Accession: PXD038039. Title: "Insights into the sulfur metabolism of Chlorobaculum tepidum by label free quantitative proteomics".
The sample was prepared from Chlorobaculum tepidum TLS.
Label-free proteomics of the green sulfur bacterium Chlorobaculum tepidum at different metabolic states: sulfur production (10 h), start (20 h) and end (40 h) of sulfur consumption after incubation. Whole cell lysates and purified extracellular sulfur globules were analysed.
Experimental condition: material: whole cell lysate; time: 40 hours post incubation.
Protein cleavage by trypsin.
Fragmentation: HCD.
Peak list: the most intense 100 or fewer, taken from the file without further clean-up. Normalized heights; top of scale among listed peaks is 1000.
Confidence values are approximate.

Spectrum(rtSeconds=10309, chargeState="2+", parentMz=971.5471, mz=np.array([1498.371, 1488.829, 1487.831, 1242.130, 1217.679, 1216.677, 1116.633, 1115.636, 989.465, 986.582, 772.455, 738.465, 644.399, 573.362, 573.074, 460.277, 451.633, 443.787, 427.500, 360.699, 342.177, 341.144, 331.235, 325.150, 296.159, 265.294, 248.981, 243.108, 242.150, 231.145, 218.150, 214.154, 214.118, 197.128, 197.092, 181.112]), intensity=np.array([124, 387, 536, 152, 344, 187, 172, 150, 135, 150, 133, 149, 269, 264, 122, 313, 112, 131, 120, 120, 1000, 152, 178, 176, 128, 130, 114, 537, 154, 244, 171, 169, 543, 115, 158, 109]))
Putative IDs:
* VNQIGTLTETLQAIELAK 99%
Mods: none; Chemical formula: C85H148N22O29; Monoisotopic mass: 1941.0783 Da; Error: +0.7 ppm; Bond coverage: 12 of 17; Protein: Enolase 2 (eno2, Q8KG25); Position in protein: 350-367; Organism: Chlorobaculum tepidum; Order not shown by the fragments: V1-N2, G5-L7, T10-L11, A17-K18
Fragment annotation: b(2)-17 197.092, b(2) 214.118, int. QI-28 214.154, y(2) 218.150, int. QI 242.150, int. NQ 243.108, b(3)-17 325.150, y(3) 331.235, b(3) 342.177, y(4) 460.277, y(5) 573.362, y(6) 644.399, y(7) 772.455, y(9) 986.582, y(10) 1115.636, y(10) isotope 1116.633, y(11) 1216.677, y(14) 1487.831, y(14) isotope 1488.829